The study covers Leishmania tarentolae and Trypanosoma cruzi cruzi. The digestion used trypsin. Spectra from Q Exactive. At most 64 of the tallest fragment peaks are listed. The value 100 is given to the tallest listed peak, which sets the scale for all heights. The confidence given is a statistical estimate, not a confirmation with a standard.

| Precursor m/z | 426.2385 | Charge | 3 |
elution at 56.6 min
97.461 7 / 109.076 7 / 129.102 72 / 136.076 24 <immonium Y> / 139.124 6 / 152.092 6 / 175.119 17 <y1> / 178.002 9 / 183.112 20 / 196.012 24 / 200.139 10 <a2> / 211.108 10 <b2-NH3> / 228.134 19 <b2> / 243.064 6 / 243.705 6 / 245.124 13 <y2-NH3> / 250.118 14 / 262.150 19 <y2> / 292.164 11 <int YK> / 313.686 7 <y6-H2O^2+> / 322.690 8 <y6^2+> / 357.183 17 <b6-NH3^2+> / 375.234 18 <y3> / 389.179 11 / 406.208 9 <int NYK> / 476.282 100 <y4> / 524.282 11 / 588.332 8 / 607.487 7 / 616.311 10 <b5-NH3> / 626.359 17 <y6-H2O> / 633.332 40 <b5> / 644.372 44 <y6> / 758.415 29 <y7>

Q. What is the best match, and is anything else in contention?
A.
- LNYKNPATISR (confidence 0.99)

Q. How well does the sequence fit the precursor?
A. m/z calculated: 426.2385. Resulting error: +0.1 ppm.